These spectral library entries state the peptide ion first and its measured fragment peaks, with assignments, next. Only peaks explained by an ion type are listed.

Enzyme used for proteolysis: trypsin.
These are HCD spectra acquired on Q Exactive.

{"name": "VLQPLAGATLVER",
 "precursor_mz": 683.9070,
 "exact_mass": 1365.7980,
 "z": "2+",
 "moz": [175.122, 185.168, 213.164, 242.150, 282.181, 286.151, 304.162, 313.228, 339.203, 341.218, 403.231, 513.801, 516.315, 568.824, 617.365, 622.397, 688.401, 745.420, 816.457, 929.544, 1009.569, 1026.594, 1137.628, 1154.660],
 "rel": [11, 25, 24, 12, 3, 6, 5, 2, 3, 21, 3, 20, 3, 29, 6, 2, 5, 28, 24, 6, 2, 100, 3, 5],
 "label": ["y1+", "a2+", "b2+", "internal-LQ", "internal-PLA", "y2-H2O+", "y2+", "a3+", "internal-LQP", "b3+", "y3+", "y10++", "y4+", "y11-H2O++", "y5+", "b6+", "y6+", "y7+", "y8+", "y9+", "y10-NH3+", "y10+", "y11-NH3+", "y11+"]}
Estimated probability: 99%

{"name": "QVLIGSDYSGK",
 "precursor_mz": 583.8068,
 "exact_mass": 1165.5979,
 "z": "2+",
 "moz": [84.045, 84.081, 86.097, 101.071, 129.103, 130.086, 136.076, 143.118, 147.113, 171.113, 186.124, 199.180, 200.139, 204.134, 210.123, 211.107, 227.175, 228.134, 291.166, 323.207, 324.191, 341.220, 423.151, 436.287, 454.230, 569.255, 574.800, 656.285, 713.308, 826.393, 921.468, 939.479],
 "rel": [9, 12, 100, 14, 20, 7, 10, 9, 9, 5, 2, 12, 61, 12, 30, 7, 3, 35, 17, 18, 14, 17, 2, 5, 19, 6, 44, 9, 100, 45, 2, 46],
 "label": ["Q-NH3 immonium", "K-NH3 immonium", "L/I immonium", "a1+", "y1-H2O+", "y1-NH3+", "Y immonium", "internal-IG-CO", "y1+", "internal-IG", "y2-H2O+", "internal-LI-CO", "a2+", "y2+", "b2-H2O+", "b2-NH3+", "internal-LI", "b2+", "y3+", "b3-H2O+", "b3-NH3+", "b3+", "internal-GSDY", "b4-H2O+", "y4+", "y5+", "prec-H2O++", "y6+", "y7+", "y8+", "y9-H2O+", "y9+"]}
Estimated probability: 99%

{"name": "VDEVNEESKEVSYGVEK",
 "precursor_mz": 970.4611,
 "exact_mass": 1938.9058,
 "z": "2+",
 "moz": [136.076, 147.113, 187.107, 214.121, 215.103, 229.118, 244.093, 245.077, 258.145, 276.155, 326.134, 343.164, 344.145, 373.135, 375.224, 415.217, 432.247, 443.214, 458.188, 557.259, 595.309, 664.338, 669.274, 682.339, 686.302, 749.361, 763.402, 781.415, 798.887, 815.343, 854.405, 863.418, 884.353, 910.452, 920.933, 961.456, 961.949, 1012.457, 1030.473, 1038.546, 1125.578, 1142.477, 1159.512, 1237.601, 1254.625, 1258.579, 1327.597, 1383.655, 1480.693, 1497.705, 1565.703, 1664.763, 1793.809],
 "rel": [7, 21, 5, 5, 38, 5, 5, 9, 42, 41, 7, 7, 100, 6, 8, 7, 37, 21, 9, 6, 27, 6, 7, 71, 10, 52, 5, 37, 36, 8, 8, 81, 6, 44, 20, 44, 57, 6, 6, 27, 60, 5, 26, 6, 55, 30, 8, 30, 8, 64, 8, 8, 7],
 "label": ["Y immonium", "y1+", "a2+", "internal-VN", "b2+", "internal-EV", "internal-NE", "internal-DE", "y2-H2O+", "y2+", "b3-H2O+", "internal-EVN", "b3+", "internal-NEE", "y3+", "y4-NH3+", "y4+", "b4+", "internal-DEVN", "b5+", "y5+", "y6-H2O+", "b6-NH3+", "y6+", "b6+", "y13++", "y7-H2O+", "y7+", "y14++", "b7+", "y15-H2O++", "y15++", "b8-H2O+", "y8+", "y16++", "prec-H2O++", "prec-NH3++", "b9-H2O+", "b9+", "y9+", "y10+", "b10-NH3+", "b10+", "y11-NH3+", "y11+", "b11+", "b12-H2O+", "y12+", "y13-NH3+", "y13+", "b14+", "b15+", "b16+"]}
Estimated probability: 99%

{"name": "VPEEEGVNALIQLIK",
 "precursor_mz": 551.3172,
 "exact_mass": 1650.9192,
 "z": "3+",
 "moz": [129.102, 130.087, 147.113, 197.130, 260.198, 299.172, 355.234, 356.148, 373.283, 501.339, 584.257, 614.423, 641.276, 727.510, 740.343, 798.545, 854.384, 912.593, 925.430],
 "rel": [55, 21, 35, 12, 16, 7, 29, 13, 15, 25, 6, 100, 67, 40, 26, 20, 35, 12, 23],
 "label": ["y1-H2O+", "y1-NH3+", "y1+", "b2+", "y2+", "internal-NAL", "internal-LIQ", "internal-PEE", "y3+", "y4+", "b5+", "y5+", "b6+", "y6+", "b7+", "y7+", "b8+", "y8+", "b9+"]}
Estimated probability: 90%

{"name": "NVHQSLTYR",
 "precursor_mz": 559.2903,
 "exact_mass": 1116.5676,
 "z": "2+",
 "moz": [84.045, 86.097, 101.071, 110.072, 112.087, 136.076, 158.092, 175.119, 186.124, 214.119, 333.167, 351.177, 439.230, 443.729, 444.225, 452.735, 479.237, 502.273, 552.313, 639.346, 767.404, 904.464],
 "rel": [11, 24, 10, 56, 8, 19, 8, 35, 55, 6, 17, 21, 6, 6, 14, 100, 6, 11, 6, 39, 56, 33],
 "label": ["Q-NH3 immonium", "L/I immonium", "Q immonium", "H immonium", "R-NH3 immonium", "Y immonium", "y1-NH3+", "y1+", "a2+", "b2+", "b3-H2O+", "b3+", "y3+", "y7-H2O++", "y7-NH3++", "y7++", "b4+", "y8++", "y4+", "y5+", "y6+", "y7+"]}
Estimated probability: 99%